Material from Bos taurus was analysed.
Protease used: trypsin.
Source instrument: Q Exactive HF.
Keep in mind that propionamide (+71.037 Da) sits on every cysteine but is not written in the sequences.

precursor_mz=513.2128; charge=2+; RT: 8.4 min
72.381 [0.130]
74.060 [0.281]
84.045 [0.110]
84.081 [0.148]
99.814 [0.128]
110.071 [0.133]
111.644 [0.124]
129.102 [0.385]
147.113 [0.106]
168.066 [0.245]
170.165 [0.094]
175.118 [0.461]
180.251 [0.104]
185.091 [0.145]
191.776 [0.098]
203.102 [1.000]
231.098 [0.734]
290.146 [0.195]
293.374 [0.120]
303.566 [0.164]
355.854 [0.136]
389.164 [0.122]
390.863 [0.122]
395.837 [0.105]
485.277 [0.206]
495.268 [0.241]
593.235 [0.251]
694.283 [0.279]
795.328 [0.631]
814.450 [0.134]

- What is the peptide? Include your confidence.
  TETTCEDR (firm)

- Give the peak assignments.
  a2+ (203.10); b2+ (231.10); y6+ (795.33); y1+ (175.12); a1+ (74.06); y5+ (694.28); y4+ (593.24); y2+ (290.15); y6-H2O++ (389.16); imm. E-H2O (84.05)

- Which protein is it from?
  Uridine-cytidine kinase (UCKL1, A0AAA9RXF8), residues 31 to 38.